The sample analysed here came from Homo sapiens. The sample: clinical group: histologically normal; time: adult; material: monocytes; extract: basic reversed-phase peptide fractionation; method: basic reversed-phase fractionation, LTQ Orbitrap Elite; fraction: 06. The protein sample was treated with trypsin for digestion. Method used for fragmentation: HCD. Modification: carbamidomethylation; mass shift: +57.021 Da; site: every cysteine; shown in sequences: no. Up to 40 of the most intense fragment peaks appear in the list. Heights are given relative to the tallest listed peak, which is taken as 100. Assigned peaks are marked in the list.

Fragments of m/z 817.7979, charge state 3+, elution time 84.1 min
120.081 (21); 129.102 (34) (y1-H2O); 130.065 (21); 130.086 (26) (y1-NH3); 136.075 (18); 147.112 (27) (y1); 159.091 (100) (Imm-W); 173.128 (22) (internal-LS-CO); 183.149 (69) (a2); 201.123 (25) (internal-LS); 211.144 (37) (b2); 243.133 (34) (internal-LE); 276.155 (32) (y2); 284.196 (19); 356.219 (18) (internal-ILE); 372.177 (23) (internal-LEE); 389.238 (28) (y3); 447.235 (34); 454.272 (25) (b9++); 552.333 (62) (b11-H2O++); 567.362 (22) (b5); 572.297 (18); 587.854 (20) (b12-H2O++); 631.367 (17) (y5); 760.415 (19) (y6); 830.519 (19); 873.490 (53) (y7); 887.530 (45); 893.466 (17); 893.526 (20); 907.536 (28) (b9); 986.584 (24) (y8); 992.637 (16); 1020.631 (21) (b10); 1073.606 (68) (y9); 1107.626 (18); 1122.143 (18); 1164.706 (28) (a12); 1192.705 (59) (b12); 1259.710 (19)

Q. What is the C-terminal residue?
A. K, that is, lysine.

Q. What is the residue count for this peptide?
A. The peptide has 22 residues.

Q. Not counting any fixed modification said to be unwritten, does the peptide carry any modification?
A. No reportable modification.

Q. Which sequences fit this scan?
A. PLSLRPGVSLTAWSILEELLEK (99%)